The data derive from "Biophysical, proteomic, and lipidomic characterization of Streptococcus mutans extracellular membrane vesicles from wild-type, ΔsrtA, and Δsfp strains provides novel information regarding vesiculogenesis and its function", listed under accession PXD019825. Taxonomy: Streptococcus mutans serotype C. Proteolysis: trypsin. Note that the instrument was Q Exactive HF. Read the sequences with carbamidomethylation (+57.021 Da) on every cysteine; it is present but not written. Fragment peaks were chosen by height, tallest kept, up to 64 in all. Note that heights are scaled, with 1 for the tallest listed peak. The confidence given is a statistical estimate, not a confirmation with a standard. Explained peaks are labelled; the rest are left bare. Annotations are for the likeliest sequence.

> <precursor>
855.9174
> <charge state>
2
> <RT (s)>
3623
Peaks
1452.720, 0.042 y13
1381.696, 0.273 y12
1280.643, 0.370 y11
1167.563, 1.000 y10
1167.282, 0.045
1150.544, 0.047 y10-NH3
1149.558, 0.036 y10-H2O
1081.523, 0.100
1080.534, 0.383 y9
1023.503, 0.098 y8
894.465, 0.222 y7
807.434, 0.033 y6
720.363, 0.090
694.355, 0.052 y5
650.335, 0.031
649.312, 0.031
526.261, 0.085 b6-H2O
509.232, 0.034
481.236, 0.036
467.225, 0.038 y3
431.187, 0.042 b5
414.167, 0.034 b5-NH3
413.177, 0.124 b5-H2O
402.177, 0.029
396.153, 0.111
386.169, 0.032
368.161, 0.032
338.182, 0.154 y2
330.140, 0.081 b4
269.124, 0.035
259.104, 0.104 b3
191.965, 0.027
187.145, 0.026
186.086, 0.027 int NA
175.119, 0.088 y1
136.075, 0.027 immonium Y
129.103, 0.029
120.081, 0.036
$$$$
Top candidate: GSNATISGESLNLEYR (prob. 99%)
Mass error: -1.0 ppm
Matched intensity: 82%
Bonds covered: 12 of 15
Protein: MFS transporter (IGS65_006205, A0AAX1K0G0)
Location: 258-273
Protein's organism: Streptococcus mutans
Residues the ladder does not order: G1-N3, N12-L13